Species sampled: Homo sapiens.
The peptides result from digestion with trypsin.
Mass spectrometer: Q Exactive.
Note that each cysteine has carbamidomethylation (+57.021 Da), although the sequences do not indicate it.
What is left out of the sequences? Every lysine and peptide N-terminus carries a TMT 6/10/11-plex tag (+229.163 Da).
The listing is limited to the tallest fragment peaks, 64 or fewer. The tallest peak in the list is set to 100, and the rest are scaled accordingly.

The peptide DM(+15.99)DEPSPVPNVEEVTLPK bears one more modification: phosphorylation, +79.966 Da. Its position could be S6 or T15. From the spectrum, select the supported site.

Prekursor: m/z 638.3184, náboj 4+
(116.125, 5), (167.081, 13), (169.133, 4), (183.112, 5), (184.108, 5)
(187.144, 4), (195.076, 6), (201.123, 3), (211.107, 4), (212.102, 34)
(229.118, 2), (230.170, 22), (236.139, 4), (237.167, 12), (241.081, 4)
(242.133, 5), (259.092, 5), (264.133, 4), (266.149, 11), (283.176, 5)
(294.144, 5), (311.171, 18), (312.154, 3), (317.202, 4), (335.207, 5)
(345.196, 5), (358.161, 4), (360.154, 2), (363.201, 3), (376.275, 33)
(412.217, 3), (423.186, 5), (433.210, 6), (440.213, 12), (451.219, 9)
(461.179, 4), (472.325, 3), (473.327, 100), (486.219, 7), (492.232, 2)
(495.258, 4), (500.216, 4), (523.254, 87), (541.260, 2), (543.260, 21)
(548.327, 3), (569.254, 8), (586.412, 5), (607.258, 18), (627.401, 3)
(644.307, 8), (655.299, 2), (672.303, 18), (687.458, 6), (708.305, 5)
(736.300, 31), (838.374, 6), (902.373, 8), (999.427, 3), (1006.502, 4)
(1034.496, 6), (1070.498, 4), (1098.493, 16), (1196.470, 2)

The modification is located at S6, i.e. DM(+15.99)DEPS(+79.97)PVPNVEEVTLPK. The modification must be on S6, not on T15, to fit y4 at 687.458 and b8 at 1196.470.

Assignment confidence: very strong
Annotation:
m/z 473.327: y2
m/z 376.275: y1
m/z 736.300: b4
m/z 230.170: cleaved tag
m/z 543.260: b3-CH4SO
m/z 672.303: b4-CH4SO
m/z 311.171: VPN internal
m/z 607.258: b3
m/z 1098.493: b8-H3PO4
m/z 237.167: y2++
m/z 440.213: PNVE internal
m/z 902.373: b6-H3PO4
m/z 569.254: PNVEE internal
m/z 687.458: y4
m/z 708.305: a4
m/z 345.196: b1
m/z 586.412: y3
m/z 461.179: PS(+79.97)PV internal
m/z 317.202: a1
m/z 358.161: VEE internal
m/z 999.427: b7-H3PO4
m/z 1196.470: b8
m/z 492.232: b2